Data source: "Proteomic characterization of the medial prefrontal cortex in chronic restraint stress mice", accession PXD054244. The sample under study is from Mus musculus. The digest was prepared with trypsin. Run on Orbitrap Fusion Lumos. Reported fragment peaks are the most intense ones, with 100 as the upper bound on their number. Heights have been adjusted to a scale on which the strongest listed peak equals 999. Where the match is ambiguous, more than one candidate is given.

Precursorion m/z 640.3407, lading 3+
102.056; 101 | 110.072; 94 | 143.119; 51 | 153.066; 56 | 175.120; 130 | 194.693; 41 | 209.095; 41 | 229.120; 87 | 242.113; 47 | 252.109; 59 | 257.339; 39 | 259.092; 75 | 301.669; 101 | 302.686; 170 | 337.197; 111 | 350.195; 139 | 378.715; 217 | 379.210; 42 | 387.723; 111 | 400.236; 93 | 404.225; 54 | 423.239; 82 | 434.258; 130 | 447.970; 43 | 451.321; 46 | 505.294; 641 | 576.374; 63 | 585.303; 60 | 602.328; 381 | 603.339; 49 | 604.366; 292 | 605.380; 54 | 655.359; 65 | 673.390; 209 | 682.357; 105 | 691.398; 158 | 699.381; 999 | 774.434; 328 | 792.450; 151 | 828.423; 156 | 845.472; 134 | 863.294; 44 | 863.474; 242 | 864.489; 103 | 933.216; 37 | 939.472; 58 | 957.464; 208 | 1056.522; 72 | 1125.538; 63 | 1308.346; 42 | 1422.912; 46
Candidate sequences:
#1 [+304.2071]-EAVSTAVEEPPTTQR (confidence 99%)
PTMs: a TMTpro tag on the N-terminus; Formula: C75[13C]7H136N20[15N]2O30; Calculated monoisotopic mass: 1917.9968 Da; Error: +1.8 ppm; Share of listed intensity explained: 72%; Bond coverage: 12 of 14; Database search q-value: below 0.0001; Source protein: Ankyrin-2 (Ank2, Q8C8R3); Protein positions: 3173-3187; Taxon: Mus musculus; Measured neutral mass: 1918.000 Da; Residues the ladder does not order: P11-T12, T13-Q14
Assignments:
102.056,immonium E
175.120,y1
229.120,int VE
259.092,int EE
301.669,y5²⁺
350.195,y6²⁺
404.225,y3
434.258,b1
505.294,b2
576.374,a3
585.303,y5-NH3
602.328,y5
604.366,b3
673.390,b4-H2O
682.357,y6-NH3
691.398,b4
699.381,y6
774.434,b5-H2O
792.450,b5
828.423,y7
845.472,b6-H2O
863.474,b6
957.464,y8
1056.522,y9